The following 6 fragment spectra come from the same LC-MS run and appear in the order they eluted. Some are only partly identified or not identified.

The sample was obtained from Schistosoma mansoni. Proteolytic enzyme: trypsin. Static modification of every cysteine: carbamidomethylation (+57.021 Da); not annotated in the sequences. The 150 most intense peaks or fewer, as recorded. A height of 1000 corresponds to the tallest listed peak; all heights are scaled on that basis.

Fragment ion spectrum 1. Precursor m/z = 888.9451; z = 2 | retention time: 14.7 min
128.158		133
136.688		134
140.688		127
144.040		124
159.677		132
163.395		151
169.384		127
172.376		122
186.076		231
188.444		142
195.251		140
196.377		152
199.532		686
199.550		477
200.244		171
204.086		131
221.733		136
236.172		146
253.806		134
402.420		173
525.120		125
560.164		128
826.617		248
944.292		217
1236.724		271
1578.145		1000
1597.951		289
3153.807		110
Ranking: unassigned

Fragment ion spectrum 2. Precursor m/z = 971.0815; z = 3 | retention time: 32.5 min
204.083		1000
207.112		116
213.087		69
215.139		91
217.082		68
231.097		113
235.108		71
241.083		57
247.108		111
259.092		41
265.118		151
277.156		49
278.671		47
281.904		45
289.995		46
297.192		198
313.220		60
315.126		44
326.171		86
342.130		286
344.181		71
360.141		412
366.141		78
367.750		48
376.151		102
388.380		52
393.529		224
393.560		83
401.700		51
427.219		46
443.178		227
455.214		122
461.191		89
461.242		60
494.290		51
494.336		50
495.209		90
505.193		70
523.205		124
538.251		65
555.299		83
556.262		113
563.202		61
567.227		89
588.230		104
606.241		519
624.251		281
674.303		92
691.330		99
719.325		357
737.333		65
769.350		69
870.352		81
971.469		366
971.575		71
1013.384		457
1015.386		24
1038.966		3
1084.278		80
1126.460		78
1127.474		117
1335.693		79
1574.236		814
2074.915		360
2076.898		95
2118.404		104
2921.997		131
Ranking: no confident match

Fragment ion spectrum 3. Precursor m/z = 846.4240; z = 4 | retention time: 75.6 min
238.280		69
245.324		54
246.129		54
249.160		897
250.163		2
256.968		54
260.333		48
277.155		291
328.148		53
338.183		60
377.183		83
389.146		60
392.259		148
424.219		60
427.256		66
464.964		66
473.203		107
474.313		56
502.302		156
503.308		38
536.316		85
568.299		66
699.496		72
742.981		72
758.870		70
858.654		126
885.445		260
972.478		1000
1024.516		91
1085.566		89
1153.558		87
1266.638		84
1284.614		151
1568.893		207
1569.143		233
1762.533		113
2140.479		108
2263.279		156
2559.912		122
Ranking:
1. YITPEDLILHWKPPYDTTNISGYEVVYR (confidence 90%)
Peak assignments: {"972.478": "y8", "249.160": "a2", "277.155": "b2", "885.445": "y7", "473.203": "int. PPYD", "1085.566": "y9", "536.316": "y4", "758.870": "y13++", "568.299": "int. PEDLI", "338.183": "y2", "328.148": "int. TPE", "250.163": "a2 isotope"}

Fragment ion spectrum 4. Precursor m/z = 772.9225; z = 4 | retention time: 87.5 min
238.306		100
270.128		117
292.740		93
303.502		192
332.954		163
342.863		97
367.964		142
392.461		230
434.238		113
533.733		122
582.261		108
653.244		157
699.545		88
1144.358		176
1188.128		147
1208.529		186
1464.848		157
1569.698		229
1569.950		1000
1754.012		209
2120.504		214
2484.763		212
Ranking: unassigned

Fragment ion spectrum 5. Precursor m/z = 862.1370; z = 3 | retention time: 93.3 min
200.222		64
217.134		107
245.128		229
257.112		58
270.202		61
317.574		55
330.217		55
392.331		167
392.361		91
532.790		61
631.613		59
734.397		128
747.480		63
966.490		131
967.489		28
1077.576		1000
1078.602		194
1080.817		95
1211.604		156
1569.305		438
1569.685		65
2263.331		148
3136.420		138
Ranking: no reliable match

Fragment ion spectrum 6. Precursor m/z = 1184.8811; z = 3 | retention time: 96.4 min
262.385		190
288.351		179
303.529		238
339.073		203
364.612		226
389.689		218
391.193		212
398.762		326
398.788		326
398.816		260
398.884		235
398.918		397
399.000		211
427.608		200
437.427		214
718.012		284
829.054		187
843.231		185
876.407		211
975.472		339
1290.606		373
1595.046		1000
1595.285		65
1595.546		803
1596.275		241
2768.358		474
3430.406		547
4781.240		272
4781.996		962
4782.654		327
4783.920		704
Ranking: unknown